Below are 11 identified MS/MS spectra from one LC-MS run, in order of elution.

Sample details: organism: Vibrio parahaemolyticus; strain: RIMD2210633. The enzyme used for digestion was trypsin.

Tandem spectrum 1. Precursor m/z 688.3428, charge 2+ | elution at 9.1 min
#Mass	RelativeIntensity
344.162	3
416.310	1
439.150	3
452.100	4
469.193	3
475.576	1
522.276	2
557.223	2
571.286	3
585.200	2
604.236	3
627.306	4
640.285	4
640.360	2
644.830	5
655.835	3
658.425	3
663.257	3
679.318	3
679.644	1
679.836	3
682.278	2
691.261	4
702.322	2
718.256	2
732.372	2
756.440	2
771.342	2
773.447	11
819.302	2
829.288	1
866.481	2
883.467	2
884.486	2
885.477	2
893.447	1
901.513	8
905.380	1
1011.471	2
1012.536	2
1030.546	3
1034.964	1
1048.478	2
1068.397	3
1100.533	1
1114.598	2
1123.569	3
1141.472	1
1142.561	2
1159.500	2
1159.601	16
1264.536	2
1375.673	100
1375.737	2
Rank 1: SEEEQDEILKR (very strong, 99%)
Formula: C56H94N16O24; Calculated mass: 1374.6627 Da; Bond coverage: 6 of 10; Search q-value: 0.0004; Measured neutral mass: 1374.671 Da
Ions assigned: 658.425 [y5], 773.447 [y6], 901.513 [y7], 1030.546 [y8], 1159.601 [y9], 644.830 [y10²⁺], 718.256 [b6], 756.440 [y6-NH3], 884.486 [y7-NH3], 1012.536 [y8-H2O], 1142.561 [y9-NH3], 571.286 [y9-H2O²⁺], 829.288 [b7-H2O], 679.836 [precursor-NH3²⁺], 1375.673 [precursor]

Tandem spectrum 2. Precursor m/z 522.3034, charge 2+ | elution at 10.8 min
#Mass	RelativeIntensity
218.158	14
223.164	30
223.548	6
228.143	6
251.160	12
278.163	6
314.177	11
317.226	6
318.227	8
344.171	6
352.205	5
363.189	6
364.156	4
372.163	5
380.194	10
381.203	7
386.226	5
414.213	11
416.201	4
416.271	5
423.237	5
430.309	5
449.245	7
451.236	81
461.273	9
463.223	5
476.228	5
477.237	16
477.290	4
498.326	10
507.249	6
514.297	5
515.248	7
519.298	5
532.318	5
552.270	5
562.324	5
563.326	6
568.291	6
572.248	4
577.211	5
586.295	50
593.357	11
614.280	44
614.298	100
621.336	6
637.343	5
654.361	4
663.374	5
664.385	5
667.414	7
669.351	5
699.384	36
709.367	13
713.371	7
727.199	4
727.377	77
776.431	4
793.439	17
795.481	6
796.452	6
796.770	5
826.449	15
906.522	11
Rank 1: HIEAYLVAK (very strong, 99%)
Formula: C49H78N12O13; Calculated mass: 1042.5811 Da; Bond coverage: 8 of 8; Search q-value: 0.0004; Measured neutral mass: 1042.592 Da
Ions assigned: 430.309 [y4], 593.357 [y5], 793.439 [y7], 906.522 [y8], 380.194 [b3], 451.236 [b4], 614.298 [b5], 727.377 [b6], 826.449 [b7], 449.245 [b8²⁺], 776.431 [y7-NH3], 709.367 [b6-H2O], 423.237 [a4], 586.295 [a5], 699.384 [a6], 477.237 [internal IEAY]

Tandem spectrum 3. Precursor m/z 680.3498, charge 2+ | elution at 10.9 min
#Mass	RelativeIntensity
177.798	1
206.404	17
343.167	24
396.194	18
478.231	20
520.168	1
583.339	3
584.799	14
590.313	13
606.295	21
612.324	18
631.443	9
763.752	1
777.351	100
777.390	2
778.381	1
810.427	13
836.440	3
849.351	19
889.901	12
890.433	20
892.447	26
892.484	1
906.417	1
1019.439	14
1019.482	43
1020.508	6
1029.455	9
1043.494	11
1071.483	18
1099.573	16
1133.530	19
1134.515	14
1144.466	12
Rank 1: LLNELGNQSSER (very strong, 99%)
Formula: C55H94N18O22; Calculated mass: 1358.6790 Da; Bond coverage: 6 of 11; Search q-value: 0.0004; Measured neutral mass: 1358.685 Da
Ions assigned: 478.231 [y4], 606.295 [y5], 777.351 [y7], 890.433 [y8], 1019.482 [y9], 1133.530 [y10], 583.339 [b5]

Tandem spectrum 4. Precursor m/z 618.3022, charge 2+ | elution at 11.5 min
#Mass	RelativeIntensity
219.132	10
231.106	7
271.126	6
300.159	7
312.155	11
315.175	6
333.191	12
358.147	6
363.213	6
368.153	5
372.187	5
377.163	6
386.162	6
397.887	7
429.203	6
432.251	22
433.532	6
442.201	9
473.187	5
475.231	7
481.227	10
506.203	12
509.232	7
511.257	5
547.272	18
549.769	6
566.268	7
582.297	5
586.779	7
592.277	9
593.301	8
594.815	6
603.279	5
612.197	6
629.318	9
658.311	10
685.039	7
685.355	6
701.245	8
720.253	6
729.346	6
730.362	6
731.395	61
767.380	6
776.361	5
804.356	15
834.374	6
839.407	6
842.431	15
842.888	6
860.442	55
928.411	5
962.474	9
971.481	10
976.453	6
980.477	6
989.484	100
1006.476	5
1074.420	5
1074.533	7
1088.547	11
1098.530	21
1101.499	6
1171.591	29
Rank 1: M[Oxidation]VEELADVADK (very strong, 99%)
Formula: C51H86N12O21S; Calculated mass: 1234.5751 Da; Bond coverage: 6 of 10; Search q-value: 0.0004; Measured neutral mass: 1234.590 Da
Ions assigned: 432.251 [y4], 547.272 [y5], 731.395 [y7], 860.442 [y8], 989.484 [y9], 1088.547 [y10], 804.356 [b7], 842.431 [y8-H2O], 971.481 [y9-H2O], 312.155 [b3-CH4SO], 358.147 [b3-H2O], 300.159 [internal LAD], 429.203 [internal ELAD]

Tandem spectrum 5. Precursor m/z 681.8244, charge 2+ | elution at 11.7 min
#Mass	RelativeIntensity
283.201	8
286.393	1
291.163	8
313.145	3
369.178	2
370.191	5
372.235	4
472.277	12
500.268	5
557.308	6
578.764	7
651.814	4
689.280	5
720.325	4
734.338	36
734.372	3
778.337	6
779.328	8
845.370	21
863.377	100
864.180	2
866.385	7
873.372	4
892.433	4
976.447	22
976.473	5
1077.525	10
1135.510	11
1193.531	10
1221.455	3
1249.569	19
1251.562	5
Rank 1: LGDTIEDEDLSR (very strong, 99%)
Formula: C55H91N15O25; Calculated mass: 1361.6311 Da; Bond coverage: 6 of 11; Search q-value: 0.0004; Measured neutral mass: 1361.634 Da
Ions assigned: 734.338 [y6], 863.377 [y7], 976.447 [y8], 1077.525 [y9], 1249.569 [y11], 500.268 [b5], 873.372 [b8], 845.370 [y7-H2O], 369.178 [b4-H2O], 472.277 [a5]

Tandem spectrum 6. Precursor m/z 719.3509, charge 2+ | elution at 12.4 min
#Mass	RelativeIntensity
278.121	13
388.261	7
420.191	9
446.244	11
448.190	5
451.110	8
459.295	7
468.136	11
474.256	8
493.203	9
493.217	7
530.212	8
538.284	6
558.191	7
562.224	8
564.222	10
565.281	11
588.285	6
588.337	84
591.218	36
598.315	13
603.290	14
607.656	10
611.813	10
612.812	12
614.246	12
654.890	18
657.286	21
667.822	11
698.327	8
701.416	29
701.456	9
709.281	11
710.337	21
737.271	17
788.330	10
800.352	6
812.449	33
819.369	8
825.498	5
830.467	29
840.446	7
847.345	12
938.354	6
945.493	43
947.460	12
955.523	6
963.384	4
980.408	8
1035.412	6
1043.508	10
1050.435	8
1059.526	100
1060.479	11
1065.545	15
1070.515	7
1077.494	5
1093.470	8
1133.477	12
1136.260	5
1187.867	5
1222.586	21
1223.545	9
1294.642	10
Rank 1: SGAYNDEIEAQLK (very strong, 99%)
Formula: C61H96N16O24; Calculated mass: 1436.6783 Da; Bond coverage: 8 of 12; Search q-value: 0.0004; Measured neutral mass: 1436.687 Da
Ions assigned: 388.261 [y3], 459.295 [y4], 588.337 [y5], 701.416 [y6], 830.467 [y7], 945.493 [y8], 1059.526 [y9], 1222.586 [y10], 611.813 [y10²⁺], 493.203 [b5], 737.271 [b7], 1050.435 [b10], 812.449 [y7-H2O], 603.290 [y10-NH3²⁺], 709.281 [a7], 710.337 [precursor-H2O²⁺]

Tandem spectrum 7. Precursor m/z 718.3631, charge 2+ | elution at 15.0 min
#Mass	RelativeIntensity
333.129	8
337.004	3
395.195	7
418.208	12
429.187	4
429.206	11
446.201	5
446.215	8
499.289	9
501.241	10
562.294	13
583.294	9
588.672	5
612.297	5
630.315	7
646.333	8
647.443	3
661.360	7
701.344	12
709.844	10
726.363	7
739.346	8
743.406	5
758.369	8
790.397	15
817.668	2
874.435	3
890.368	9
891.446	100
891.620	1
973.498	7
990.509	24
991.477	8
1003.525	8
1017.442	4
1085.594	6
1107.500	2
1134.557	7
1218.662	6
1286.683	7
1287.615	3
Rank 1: MSNLVTEVVNSDK (very strong, 99%)
Formula: C59H102N16O23S; Calculated mass: 1434.7024 Da; Bond coverage: 7 of 12; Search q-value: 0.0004; Measured neutral mass: 1434.712 Da
Ions assigned: 661.360 [y6], 790.397 [y7], 891.446 [y8], 990.509 [y9], 333.129 [b3], 446.201 [b4], 646.333 [b6], 874.435 [b8], 973.498 [b9], 1085.594 [y10-H2O], 1286.683 [y12-H2O], 429.187 [b4-NH3], 709.844 [precursor-NH3²⁺]

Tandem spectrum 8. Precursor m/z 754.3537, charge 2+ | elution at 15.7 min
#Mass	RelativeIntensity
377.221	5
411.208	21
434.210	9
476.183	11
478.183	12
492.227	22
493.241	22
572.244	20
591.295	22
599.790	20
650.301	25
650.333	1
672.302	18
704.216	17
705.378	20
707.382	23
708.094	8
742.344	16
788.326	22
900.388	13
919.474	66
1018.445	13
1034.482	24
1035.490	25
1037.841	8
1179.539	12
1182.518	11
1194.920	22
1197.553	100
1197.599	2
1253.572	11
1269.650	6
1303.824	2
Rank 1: FYYDNTLVEGMR (strong, 90%)
Formula: C68H98N16O21S; Calculated mass: 1506.6813 Da; Bond coverage: 5 of 11; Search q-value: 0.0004; Measured neutral mass: 1506.693 Da
Ions assigned: 492.227 [y4], 591.295 [y5], 919.474 [y8], 1034.482 [y9], 1197.553 [y10], 1179.539 [y10-H2O], 672.302 [y11-NH3²⁺], 900.388 [b7-NH3], 1035.490 [y9 isotope]

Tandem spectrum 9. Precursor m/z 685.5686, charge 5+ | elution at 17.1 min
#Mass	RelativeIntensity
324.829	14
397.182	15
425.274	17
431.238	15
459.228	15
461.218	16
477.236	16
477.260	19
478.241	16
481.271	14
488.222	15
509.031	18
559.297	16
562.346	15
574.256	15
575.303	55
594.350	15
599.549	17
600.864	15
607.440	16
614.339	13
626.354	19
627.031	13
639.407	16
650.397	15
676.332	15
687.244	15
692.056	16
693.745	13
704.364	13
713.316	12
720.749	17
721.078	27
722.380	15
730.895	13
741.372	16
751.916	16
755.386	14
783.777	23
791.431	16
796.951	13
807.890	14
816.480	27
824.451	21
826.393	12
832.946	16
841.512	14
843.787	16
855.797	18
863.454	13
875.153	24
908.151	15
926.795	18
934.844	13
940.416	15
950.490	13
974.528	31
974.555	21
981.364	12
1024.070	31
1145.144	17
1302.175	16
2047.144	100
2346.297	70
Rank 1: VETFQVTGSEGELGIFHGHTPLLSAIKPGM[Oxidation]VR (strong, 90%)
Formula: C153H243N41O46S; Calculated mass: 3422.7657 Da; Bond coverage: 13 of 31; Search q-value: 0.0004; Measured neutral mass: 3422.807 Da
Ions assigned: 478.241 [y4], 575.303 [y5], 816.480 [y7], 974.555 [y9], 600.864 [y11²⁺], 796.951 [y15²⁺], 626.354 [y17³⁺], 2047.144 [y19], 1024.070 [y19²⁺], 720.749 [y20³⁺], 1145.144 [y21²⁺], 2346.297 [y22], 477.236 [b4], 704.364 [b6], 950.490 [b27³⁺], 461.218 [y4-NH3], 459.228 [b4-H2O], 721.078 [y20³⁺ isotope]

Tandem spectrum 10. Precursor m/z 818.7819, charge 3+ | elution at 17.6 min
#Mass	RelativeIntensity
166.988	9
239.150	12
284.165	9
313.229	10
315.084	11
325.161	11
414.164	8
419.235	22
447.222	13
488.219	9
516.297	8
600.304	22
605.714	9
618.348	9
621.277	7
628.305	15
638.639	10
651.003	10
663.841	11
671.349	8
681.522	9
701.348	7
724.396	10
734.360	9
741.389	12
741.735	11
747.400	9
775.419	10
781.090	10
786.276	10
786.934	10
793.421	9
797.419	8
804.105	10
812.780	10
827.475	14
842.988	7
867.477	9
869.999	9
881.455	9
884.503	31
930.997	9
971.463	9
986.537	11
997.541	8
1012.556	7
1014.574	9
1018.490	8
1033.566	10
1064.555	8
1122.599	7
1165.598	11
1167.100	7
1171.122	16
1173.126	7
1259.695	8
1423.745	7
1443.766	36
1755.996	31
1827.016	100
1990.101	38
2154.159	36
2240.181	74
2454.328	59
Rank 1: LTSYYAALKPSIDFGPLHVYAK (very strong, 99%)
Formula: C118H176N26O31; Calculated mass: 2453.2995 Da; Bond coverage: 11 of 21; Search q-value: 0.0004; Measured neutral mass: 2453.324 Da
Ions assigned: 827.475 [y7], 884.503 [y8], 516.297 [y9²⁺], 1259.695 [y11], 1443.766 [y13], 842.988 [y15²⁺], 1755.996 [y16], 1827.016 [y17], 1990.101 [y18], 2240.181 [y20], 747.400 [y20³⁺], 1171.122 [y21²⁺], 628.305 [b5], 1423.745 [b13], 600.304 [y5-NH3], 867.477 [y8-NH3], 869.999 [y16-NH3²⁺], 986.537 [y18-H2O²⁺], 284.165 [b3-H2O], 447.222 [b4-H2O], 812.780 [precursor-H2O³⁺], 2454.328 [precursor]

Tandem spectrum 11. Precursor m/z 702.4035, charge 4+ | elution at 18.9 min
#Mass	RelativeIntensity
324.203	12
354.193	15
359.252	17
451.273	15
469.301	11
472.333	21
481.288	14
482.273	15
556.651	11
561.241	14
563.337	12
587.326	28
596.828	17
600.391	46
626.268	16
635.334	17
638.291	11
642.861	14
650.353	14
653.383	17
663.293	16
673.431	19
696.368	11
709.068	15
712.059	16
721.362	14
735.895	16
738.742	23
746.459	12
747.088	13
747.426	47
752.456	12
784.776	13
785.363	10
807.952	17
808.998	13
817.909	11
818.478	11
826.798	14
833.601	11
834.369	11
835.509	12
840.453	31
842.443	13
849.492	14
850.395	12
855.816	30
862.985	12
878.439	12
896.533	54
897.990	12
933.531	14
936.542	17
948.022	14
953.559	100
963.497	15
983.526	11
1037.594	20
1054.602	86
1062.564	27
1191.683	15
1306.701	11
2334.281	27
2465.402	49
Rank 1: ELVLDIDHNAALVVIHTGPGAAQLIAR (strong, 90%)
Formula: C125H208N36O37; Calculated mass: 2805.5501 Da; Bond coverage: 9 of 26; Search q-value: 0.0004; Measured neutral mass: 2805.585 Da
Ions assigned: 472.333 [y4], 600.391 [y5], 896.533 [y9], 953.559 [y10], 1054.602 [y11], 1191.683 [y12], 936.542 [y19²⁺], 784.776 [y23³⁺], 2465.402 [y24], 1037.594 [y11-NH3], 587.326 [y12-H2O²⁺], 835.509 [y17-NH3²⁺], 2334.281 [y23-H2O], 451.273 [internal VIHT]